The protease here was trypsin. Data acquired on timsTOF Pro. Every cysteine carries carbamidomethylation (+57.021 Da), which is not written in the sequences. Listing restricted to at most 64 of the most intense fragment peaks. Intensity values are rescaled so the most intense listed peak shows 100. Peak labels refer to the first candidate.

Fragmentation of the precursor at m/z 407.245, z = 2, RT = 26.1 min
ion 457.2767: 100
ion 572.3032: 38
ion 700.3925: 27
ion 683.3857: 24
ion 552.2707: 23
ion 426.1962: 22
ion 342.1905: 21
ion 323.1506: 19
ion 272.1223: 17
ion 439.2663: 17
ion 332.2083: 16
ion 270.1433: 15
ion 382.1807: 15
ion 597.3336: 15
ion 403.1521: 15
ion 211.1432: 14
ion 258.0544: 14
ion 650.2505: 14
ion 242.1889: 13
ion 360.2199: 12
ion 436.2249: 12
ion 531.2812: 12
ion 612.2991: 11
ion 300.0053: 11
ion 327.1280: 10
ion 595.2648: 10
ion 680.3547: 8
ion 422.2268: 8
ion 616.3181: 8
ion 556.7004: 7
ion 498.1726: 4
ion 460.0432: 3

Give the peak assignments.
242.1889  b2
327.1280  internal DPN
342.1905  y6-NH3++
360.2199  y3
426.1962  internal DPNV
439.2663  y4-H2O
457.2767  y4
572.3032  y5
683.3857  y6-NH3
700.3925  y6

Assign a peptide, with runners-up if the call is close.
{"LKDPNVK": "95%"}

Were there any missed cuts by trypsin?
Uncut after K2; total 1.

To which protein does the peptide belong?
Succinate--CoA ligase [ADP-forming] subunit beta (sucC, A5FHX8), residues 315 to 321.

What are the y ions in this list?
y3, y4, y5 and y6.